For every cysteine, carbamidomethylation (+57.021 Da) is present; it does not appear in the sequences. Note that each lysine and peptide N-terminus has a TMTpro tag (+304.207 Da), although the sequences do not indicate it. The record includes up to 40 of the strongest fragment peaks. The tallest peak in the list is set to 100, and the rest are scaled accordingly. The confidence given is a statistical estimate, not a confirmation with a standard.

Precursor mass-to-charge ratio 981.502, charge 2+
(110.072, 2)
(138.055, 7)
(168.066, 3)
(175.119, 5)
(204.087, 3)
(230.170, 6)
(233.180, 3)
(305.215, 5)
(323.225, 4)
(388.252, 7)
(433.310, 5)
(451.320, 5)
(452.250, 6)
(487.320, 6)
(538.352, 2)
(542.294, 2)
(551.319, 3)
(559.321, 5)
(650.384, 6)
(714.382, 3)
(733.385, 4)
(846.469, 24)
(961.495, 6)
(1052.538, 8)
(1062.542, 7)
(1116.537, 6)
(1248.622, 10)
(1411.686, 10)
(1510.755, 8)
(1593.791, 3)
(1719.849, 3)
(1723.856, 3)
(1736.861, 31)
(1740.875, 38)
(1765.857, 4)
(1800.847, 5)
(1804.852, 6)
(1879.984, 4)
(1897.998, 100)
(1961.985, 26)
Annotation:
175.119 → y(1)
559.321 → y(5)
733.385 → y(7)
846.469 → y(8)
961.495 → y(9)
1062.542 → y(10)
1248.622 → y(11)
1411.686 → y(12)
1510.755 → y(13)
452.250 → b(1)
551.319 → b(2)
714.382 → b(3)
1116.537 → b(6)
542.294 → y(5)-NH3
487.320 → b(2)-CH4SO
650.384 → b(3)-CH4SO
1052.538 → b(6)-CH4SO
1961.985 → parent
305.215 → cleaved tag
First choice: M(ox)VYWTDISSPSISR (confidence 0.99)
Mods: oxidation on M1; Molecular formula: C81[13C]7H137N19[15N]2O27S; Explained intensity: 38%; Backbone bonds with an ion: 9 of 13; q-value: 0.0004; Source protein: Nidogen-1 (NID1, A0A9F2R418); Position in protein: 991-1004; Taxon: Python bivittatus; Observed mass: 1960.989 Da

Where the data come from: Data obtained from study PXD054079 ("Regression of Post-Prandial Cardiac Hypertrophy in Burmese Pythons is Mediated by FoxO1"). Taxon: Python bivittatus. Digestion enzyme: trypsin. Note that the instrument was Q Exactive HF-X. Multiply charged fragments may be listed at their singly charged m/z, since the data were charge-deconvoluted.